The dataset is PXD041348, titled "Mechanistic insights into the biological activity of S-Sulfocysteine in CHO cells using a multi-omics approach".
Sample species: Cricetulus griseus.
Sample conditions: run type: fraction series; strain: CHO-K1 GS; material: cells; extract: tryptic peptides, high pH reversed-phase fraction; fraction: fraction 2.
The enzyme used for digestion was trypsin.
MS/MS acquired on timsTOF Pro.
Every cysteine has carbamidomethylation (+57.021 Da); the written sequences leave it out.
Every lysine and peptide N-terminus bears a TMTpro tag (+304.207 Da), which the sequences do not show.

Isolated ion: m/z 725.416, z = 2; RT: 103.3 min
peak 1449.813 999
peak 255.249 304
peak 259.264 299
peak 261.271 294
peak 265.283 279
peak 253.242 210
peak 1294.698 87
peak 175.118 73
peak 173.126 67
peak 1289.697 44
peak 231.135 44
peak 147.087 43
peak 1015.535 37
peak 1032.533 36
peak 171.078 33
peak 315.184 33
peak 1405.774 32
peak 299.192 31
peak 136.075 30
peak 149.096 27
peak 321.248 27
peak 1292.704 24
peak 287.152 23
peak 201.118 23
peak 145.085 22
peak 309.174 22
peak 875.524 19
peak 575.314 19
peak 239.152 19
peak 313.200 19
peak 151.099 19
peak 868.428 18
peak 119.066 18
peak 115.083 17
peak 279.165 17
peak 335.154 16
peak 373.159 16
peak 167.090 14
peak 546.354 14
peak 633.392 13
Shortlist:
1. IQSLEATVER (90%)
Modifications: only the fixed ones | Elemental formula: C56[13C]7H109N15[15N]2O21 | Backbone bonds with an ion: 5 of 9 | Measured neutral mass: 1448.817 Da | Residues whose order the peaks leave open: L4-E5, A6-E9
Labelled peaks:
peak 1449.813 999 ?
peak 255.249 304 ?
peak 259.264 299 ?
peak 261.271 294 ?
peak 265.283 279 ?
peak 253.242 210 ?
peak 1294.698 87 ?
peak 175.118 73 y1
peak 173.126 67 ?
peak 1289.697 44 ?
peak 231.135 44 ?
peak 147.087 43 ?
peak 1015.535 37 ?
peak 1032.533 36 y9
peak 171.078 33 ?
peak 315.184 33 ?
peak 1405.774 32 ?
peak 299.192 31 ?
peak 136.075 30 ?
peak 149.096 27 ?
peak 321.248 27 ?
peak 1292.704 24 ?
peak 287.152 23 ?
peak 201.118 23 ?
peak 145.085 22 ?
peak 309.174 22 ?
peak 875.524 19 b5
peak 575.314 19 y5
peak 239.152 19 ?
peak 313.200 19 ?
peak 151.099 19 ?
peak 868.428 18 ?
peak 119.066 18 ?
peak 115.083 17 ?
peak 279.165 17 ?
peak 335.154 16 ?
peak 373.159 16 ?
peak 167.090 14 ?
peak 546.354 14 b2
peak 633.392 13 b3